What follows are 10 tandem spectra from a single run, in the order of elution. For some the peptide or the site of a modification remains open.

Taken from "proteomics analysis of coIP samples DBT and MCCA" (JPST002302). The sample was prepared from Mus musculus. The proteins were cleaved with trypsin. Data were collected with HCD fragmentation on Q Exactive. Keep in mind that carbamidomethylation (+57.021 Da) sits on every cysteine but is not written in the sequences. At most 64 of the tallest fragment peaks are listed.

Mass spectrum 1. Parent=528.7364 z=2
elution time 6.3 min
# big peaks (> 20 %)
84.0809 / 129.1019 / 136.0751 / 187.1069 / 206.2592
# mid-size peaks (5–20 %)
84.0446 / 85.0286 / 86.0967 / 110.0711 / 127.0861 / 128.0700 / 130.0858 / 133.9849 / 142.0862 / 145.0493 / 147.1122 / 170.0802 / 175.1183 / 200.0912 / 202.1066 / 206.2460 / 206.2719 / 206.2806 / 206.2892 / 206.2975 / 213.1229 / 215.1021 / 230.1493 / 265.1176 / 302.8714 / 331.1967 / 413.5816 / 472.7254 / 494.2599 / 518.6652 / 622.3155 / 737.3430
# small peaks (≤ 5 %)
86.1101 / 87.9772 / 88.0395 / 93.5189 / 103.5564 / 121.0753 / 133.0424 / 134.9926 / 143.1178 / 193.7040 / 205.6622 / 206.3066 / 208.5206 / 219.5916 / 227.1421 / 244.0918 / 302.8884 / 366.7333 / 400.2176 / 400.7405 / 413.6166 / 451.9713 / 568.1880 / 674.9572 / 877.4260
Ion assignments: no ion series assigned
Call: not identified

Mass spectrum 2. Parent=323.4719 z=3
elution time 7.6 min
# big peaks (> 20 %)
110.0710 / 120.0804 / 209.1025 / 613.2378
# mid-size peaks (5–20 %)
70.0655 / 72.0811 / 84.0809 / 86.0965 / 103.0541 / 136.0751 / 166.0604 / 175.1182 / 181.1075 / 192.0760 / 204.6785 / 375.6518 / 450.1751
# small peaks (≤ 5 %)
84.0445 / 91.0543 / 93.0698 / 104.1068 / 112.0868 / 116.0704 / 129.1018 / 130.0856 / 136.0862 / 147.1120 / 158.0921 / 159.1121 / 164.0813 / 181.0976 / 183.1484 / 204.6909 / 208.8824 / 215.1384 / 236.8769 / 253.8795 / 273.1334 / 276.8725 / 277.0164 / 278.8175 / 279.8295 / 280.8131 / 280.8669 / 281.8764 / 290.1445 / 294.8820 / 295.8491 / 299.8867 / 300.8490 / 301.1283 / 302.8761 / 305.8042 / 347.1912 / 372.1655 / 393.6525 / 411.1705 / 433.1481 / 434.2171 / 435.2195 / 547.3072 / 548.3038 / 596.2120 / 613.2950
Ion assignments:
y1: 175.1182
y2: 290.1445
y3: 450.1751
y4: 613.2378
y5²⁺: 375.6518
y6²⁺: 411.1705
y1-NH3: 158.0921
y3-NH3: 433.1481
y4-NH3: 596.2120
internal AH-CO: 181.1075
internal AH: 209.1025
internal HY-CO: 273.1334
internal HY: 301.1283
internal AHY: 372.1655
H immonium: 110.0710
R-NH3 immonium: 112.0868
F immonium: 120.0804
Y immonium: 136.0751
Call: FAHYCDR
Confidence in the match: almost certain, 99%
Precursor error: -3.3 ppm; Share of listed intensity explained: 63%

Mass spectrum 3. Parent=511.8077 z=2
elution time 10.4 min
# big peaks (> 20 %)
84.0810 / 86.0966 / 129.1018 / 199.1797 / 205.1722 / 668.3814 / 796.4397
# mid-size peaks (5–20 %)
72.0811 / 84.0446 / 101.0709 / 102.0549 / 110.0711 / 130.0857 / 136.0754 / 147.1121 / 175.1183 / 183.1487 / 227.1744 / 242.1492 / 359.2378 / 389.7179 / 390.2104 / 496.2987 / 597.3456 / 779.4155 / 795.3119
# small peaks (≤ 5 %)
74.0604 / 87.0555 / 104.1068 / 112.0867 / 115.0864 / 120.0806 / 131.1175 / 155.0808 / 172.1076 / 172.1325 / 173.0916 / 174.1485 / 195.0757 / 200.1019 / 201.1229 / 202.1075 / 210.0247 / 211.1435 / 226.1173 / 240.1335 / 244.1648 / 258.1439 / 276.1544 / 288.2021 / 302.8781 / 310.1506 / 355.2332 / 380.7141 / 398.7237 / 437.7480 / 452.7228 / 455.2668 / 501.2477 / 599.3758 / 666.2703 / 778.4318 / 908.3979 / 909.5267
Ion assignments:
y1: 175.1183
y2: 288.2021
y3: 359.2378
y4: 496.2987
y5: 597.3456
y6: 668.3814
y7: 796.4397
y7²⁺: 398.7237
y8: 909.5267
y8²⁺: 455.2668
b2: 227.1744
b3: 355.2332
y7-H2O: 778.4318
y7-NH3: 779.4155
y7-H2O²⁺: 389.7179
y7-NH3²⁺: 390.2104
a2: 199.1797
internal AT-H2O: 155.0808
internal QA-CO: 172.1076
internal AT: 173.0916
internal QA: 200.1019
internal LQ: 242.1492
internal ATH: 310.1506
T immonium: 74.0604
Q-NH3 immonium: 84.0446
L/I immonium: 86.0966
Q immonium: 101.0709
H immonium: 110.0711
R-NH3 immonium: 112.0867
Call: LLQATHAIR
Confidence in the match: almost certain, 99%
Precursor error: -2.4 ppm; Share of listed intensity explained: 62%

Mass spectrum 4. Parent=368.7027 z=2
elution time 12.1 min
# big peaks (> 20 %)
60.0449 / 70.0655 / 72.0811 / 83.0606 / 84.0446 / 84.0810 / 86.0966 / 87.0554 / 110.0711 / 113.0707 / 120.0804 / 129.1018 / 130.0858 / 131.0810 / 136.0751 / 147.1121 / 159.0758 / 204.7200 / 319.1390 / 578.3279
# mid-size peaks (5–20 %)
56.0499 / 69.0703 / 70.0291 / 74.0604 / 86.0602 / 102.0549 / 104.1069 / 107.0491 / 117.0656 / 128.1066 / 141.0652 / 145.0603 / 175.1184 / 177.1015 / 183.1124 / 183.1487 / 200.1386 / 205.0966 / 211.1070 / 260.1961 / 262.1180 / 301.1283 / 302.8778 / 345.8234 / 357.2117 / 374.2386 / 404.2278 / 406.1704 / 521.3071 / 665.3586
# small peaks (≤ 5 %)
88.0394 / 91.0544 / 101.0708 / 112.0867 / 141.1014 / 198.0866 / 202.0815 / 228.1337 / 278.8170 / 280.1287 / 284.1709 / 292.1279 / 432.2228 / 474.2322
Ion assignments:
y1: 147.1121
y2: 260.1961
y3: 374.2386
y4: 521.3071
y5: 578.3279
y6: 665.3586
b2: 159.0758
y1-H2O: 129.1018
y1-NH3: 130.0858
y3-NH3: 357.2117
b2-H2O: 141.0652
b3-H2O: 198.0866
a2: 131.0810
internal SGF: 292.1279
internal GFN: 319.1390
internal SGFN: 406.1704
internal GFNI: 432.2228
S immonium: 60.0449
K-NH3 immonium: 84.0810
L/I immonium: 86.0966
N immonium: 87.0554
F immonium: 120.0804
Call: ASGFNIK
Confidence in the match: almost certain, 99%
Precursor error: -0.9 ppm; Share of listed intensity explained: 57%

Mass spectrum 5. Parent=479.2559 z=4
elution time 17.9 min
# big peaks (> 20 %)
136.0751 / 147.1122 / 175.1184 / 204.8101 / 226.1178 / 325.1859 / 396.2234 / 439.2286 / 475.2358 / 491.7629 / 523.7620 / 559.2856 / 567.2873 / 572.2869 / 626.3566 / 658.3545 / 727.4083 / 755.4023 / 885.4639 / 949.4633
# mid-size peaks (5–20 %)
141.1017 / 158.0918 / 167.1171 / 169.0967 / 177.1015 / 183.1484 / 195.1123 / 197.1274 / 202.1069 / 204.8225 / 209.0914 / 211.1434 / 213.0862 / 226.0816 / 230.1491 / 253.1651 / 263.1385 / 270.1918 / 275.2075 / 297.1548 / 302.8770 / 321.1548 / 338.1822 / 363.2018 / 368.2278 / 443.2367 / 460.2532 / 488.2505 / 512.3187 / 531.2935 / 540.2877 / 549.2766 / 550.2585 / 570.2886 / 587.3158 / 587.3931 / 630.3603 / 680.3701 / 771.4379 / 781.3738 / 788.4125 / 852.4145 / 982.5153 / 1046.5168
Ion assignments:
y1: 147.1122
y2: 275.2075
y6: 781.3738
y7: 852.4145
y8: 949.4633
y8²⁺: 475.2358
y9: 1046.5168
y9²⁺: 523.7620
y10²⁺: 572.2869
b2: 169.0967
b3: 297.1548
b4: 396.2234
b5: 559.2856
b6: 658.3545
b7: 771.4379
y7-CH4SO: 788.4125
y8-CH4SO: 885.4639
y8-CH4SO²⁺: 443.2367
y9-CH4SO: 982.5153
y9-CH4SO²⁺: 491.7629
y10-CH4SO²⁺: 540.2877
a2: 141.1017
a4: 368.2278
a5: 531.2935
a6: 630.3603
internal PQV: 325.1859
internal PPPA: 363.2018
internal PQVY: 488.2505
internal PQVYV: 587.3158
Y immonium: 136.0751
Call: APQVYVLPPPAEEM(+15.99)TKK
Confidence in the match: almost certain, 99%
Precursor error: -1.2 ppm; Share of listed intensity explained: 49%

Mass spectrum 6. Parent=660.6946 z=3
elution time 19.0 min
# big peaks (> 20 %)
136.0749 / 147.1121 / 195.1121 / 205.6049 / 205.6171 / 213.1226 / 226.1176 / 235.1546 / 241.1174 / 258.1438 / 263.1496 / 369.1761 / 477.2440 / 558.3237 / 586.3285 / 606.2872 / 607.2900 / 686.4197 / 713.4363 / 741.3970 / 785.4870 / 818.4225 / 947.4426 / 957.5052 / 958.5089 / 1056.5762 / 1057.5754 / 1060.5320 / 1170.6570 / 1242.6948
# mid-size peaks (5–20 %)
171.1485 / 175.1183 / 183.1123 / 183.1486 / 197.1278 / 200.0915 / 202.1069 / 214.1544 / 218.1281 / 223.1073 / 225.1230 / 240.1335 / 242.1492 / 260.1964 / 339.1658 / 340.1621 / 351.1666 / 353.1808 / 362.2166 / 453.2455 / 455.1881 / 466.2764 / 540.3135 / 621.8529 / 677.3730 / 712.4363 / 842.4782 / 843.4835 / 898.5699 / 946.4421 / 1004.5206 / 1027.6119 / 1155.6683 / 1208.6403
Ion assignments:
y1: 147.1121
y6: 558.3237
y7: 686.4197
y8: 785.4870
y9: 898.5699
y10: 1027.6119
y12: 1155.6683
b2: 197.1278
y6-H2O: 540.3135
Call: PVQM(+15.99)QQPGAELVKPGASVK
Confidence in the match: highly likely, 90%
Precursor error: +5.5 ppm; Share of listed intensity explained: 18%

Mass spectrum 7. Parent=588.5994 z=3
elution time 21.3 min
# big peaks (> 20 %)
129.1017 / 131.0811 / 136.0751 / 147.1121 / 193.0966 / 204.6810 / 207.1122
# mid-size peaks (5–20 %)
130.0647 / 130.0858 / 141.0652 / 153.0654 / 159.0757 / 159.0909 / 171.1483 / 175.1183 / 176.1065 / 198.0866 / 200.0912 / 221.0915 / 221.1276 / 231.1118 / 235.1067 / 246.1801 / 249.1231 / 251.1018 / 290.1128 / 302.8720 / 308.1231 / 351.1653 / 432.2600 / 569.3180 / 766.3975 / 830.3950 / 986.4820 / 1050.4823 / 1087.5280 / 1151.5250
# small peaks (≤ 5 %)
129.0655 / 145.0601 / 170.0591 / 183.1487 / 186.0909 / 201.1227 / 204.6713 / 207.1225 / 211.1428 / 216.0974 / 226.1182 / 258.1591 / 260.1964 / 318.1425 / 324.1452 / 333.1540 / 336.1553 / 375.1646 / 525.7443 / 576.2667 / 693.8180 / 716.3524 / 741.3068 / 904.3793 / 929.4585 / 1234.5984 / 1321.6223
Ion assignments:
y1: 147.1121
y2: 246.1801
y3: 432.2600
y8: 1050.4823
y8²⁺: 525.7443
y9: 1151.5250
y9²⁺: 576.2667
b2: 159.0757
b3: 216.0974
y1-H2O: 129.1017
y1-NH3: 130.0858
y7-CH4SO: 929.4585
y8-CH4SO: 986.4820
y9-CH4SO: 1087.5280
y10-CH4SO: 1234.5984
y11-CH4SO: 1321.6223
b2-H2O: 141.0652
b3-H2O: 198.0866
a2: 131.0811
internal SG: 145.0601
internal GY-CO: 193.0966
internal SF-CO: 207.1122
internal GY: 221.0915
internal FT-CO: 221.1276
internal FT-H2O: 231.1118
internal SF: 235.1067
internal FT: 249.1231
internal YS: 251.1018
internal SGY-H2O: 290.1128
internal SGY: 308.1231
internal SFT-H2O: 318.1425
internal SFT: 336.1553
Y immonium: 136.0751
W immonium: 159.0909
Call: ASGYSFTGHNM(+15.99)YWVK
Confidence in the match: almost certain, 99%
Precursor error: -0.5 ppm; Share of listed intensity explained: 73%

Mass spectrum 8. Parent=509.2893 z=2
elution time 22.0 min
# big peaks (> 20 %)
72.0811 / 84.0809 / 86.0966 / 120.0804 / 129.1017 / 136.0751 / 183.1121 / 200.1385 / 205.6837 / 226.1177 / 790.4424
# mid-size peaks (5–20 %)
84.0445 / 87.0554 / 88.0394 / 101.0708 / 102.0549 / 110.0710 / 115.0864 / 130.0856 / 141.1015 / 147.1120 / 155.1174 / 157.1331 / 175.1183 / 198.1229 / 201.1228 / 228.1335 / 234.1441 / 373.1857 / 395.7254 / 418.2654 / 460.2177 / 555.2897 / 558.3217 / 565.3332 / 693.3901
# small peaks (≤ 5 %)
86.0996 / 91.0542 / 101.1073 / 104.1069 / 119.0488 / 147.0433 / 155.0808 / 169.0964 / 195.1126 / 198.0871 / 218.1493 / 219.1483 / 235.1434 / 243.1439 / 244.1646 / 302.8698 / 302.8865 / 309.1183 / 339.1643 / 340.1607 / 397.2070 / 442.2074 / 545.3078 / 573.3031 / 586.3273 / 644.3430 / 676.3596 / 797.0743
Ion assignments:
y1: 147.1120
y2: 218.1493
y4: 418.2654
y5: 565.3332
y6: 693.3901
y7: 790.4424
y7²⁺: 395.7254
b2: 228.1335
y1-H2O: 129.1017
y1-NH3: 130.0856
y2-NH3: 201.1228
y6-NH3: 676.3596
a1: 87.0554
a2: 200.1385
internal PQ-CO: 198.1229
internal PQ: 226.1177
internal PQF: 373.1857
internal PQFS: 460.2177
internal PQFSL: 573.3031
internal PQFSLA: 644.3430
Q-NH3 immonium: 84.0445
K-NH3 immonium: 84.0809
L/I immonium: 86.0966
Q immonium: 101.0708
K immonium: 101.1073
F immonium: 120.0804
Call: NIPQFSLAK
Confidence in the match: almost certain, 99%
Precursor error: -1.4 ppm; Share of listed intensity explained: 64%

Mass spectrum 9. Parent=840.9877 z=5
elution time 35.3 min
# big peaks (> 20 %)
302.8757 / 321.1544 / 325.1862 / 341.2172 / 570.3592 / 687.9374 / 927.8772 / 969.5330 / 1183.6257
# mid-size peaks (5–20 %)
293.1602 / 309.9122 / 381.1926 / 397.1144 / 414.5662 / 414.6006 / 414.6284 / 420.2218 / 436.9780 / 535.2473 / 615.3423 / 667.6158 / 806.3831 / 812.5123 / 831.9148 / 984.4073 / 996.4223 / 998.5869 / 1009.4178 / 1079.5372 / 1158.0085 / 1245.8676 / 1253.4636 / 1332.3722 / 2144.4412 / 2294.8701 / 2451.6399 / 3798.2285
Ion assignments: no ion series assigned
Call: unidentified

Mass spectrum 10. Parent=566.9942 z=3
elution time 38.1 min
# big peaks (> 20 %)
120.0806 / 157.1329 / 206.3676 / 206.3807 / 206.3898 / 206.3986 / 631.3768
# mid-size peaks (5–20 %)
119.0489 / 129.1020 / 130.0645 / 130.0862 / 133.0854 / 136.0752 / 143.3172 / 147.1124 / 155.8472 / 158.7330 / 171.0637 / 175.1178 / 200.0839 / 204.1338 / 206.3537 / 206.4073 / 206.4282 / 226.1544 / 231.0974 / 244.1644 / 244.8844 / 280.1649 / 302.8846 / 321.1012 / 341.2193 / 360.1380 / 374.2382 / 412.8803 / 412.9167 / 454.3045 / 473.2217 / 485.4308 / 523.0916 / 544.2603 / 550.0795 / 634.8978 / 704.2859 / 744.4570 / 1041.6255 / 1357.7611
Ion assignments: no ion series assigned
Call: unidentified